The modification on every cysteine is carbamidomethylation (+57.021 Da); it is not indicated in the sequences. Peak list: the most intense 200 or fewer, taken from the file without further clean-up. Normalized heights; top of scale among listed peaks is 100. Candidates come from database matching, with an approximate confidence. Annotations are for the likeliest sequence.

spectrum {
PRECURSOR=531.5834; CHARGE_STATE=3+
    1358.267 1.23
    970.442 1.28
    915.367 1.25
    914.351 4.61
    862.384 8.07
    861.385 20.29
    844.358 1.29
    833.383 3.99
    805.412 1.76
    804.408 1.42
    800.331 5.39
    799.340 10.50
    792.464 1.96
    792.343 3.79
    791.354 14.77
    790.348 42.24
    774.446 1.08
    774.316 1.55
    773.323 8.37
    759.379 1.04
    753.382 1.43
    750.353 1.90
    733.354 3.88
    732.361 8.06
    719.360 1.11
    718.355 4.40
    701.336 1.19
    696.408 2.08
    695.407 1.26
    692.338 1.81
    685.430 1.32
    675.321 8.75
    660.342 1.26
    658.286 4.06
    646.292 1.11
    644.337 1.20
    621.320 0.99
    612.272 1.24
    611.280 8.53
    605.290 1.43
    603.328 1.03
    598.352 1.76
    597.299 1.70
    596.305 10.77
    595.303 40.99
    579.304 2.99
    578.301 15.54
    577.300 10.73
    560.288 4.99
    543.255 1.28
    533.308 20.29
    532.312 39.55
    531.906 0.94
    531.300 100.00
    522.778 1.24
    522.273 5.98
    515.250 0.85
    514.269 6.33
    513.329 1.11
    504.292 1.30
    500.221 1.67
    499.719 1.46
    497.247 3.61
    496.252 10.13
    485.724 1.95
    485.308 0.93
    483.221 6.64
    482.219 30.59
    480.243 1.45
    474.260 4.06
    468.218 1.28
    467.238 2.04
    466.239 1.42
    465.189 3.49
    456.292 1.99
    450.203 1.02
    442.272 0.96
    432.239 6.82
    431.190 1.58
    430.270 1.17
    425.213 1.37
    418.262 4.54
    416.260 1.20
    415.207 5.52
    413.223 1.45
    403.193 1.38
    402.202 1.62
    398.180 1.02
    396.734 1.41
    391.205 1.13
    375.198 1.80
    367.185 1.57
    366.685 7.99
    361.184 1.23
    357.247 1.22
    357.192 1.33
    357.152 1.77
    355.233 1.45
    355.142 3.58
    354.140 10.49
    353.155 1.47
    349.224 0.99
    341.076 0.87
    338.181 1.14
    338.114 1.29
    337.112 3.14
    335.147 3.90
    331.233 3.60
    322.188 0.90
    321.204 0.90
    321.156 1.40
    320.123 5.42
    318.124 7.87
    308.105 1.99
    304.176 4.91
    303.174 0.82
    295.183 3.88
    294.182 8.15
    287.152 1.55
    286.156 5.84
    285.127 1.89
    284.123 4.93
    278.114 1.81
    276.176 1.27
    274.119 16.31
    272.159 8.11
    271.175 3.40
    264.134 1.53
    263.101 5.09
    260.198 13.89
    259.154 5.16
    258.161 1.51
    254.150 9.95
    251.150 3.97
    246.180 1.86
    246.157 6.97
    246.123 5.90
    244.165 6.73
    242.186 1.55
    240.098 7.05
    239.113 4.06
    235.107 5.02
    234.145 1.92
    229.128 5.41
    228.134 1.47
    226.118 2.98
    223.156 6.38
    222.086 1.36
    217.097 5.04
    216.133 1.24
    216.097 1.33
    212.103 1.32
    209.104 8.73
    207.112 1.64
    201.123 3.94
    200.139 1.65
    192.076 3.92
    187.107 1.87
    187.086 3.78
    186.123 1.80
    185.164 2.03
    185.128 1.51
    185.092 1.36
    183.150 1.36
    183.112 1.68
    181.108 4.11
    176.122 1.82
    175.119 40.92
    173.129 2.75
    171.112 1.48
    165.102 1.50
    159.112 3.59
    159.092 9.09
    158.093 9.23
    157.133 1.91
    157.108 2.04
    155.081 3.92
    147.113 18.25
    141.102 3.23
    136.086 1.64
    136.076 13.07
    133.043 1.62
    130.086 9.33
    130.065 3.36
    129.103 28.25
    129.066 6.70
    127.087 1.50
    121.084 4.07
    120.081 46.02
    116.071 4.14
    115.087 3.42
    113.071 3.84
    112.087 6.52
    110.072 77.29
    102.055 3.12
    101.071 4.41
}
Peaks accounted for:
ion	m/z
Imm-Q	101.071
Imm-H	110.072
Imm-R-NH3	112.087
Imm-F	120.081
Imm-F iso1	121.084
Imm-C(cam)	133.043
y(1)-H2O	157.108
y(1)-NH3	158.093
y(1)	175.119
y(1) iso1	176.122
int(AH-CO)	181.108
int(AH)	209.104
int(HI-CO)	223.156
int(HI)	251.150
b(2)-NH3	287.152
b(2)	304.176
int(FC)	308.105
y(2)-NH3	318.124
int(AHI)	322.188
y(2)	335.147
y(5)++	366.685
y(5)++ iso1	367.185
y(6)++	402.202
b(3)-NH3	415.207
b(3)	432.239
y(3)-NH3	465.189
y(3)	482.219
y(3) iso1	483.221
b(4)	560.288
y(4)	595.303
y(4) iso1	596.305
b(5)	675.321
y(5)	732.361
b(6)-NH3	773.323
b(6)	790.348
b(6) iso1	791.354
b(7)-NH3	844.358
b(7)	861.385
b(7) iso1	862.384
Peptide candidates: {"RFQQDDAHIFCR": "99%"}
Modifications: only the fixed ones; Chemical formula: C68H101N23O20S; Theoretical neutral mass: 1591.7314 Da; Intensity explained: 40%; From protein: threonine--tRNA ligase (NCU02380, V5IKE8); Location: 456-467; Residues whose order the peaks leave open: R1-F2

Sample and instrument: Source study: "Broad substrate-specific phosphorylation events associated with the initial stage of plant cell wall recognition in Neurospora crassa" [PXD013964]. Origin (species): Neurospora crassa. Experimental condition: strain: FGSC 2489; genotype: wild type; medium: Vogel's salts, pre-grown on 2% sucrose; treatment: D-galacturonic acid + L-rhamnose; dose: 1 mM each; time: 2 minute. Digestion protease: trypsin. The instrument in this experiment was Q Exactive.